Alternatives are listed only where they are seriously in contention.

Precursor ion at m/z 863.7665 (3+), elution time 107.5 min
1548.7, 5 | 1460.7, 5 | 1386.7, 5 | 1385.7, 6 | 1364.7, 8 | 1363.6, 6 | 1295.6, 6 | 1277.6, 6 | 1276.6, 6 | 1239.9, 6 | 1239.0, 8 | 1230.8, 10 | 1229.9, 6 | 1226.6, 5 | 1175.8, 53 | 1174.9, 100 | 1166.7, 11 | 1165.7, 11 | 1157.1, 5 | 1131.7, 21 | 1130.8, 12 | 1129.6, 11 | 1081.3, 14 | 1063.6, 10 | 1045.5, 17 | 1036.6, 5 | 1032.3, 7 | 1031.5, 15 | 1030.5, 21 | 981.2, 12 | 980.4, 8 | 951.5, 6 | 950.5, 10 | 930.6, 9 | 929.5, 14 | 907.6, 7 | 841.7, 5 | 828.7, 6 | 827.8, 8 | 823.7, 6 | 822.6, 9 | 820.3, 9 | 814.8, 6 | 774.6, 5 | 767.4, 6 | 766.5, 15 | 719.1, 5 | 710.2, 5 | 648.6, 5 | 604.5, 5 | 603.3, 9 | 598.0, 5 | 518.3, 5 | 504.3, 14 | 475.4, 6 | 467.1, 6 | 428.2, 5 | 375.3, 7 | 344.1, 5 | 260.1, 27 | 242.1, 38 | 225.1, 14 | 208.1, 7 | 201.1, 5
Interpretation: unassigned

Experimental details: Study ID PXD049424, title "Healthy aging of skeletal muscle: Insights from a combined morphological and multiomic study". Species: Homo sapiens. Cleaved with trypsin. Instrument: Orbitrap Fusion Lumos, HCD. MS2 resolution: low (0.5 m/z tolerance).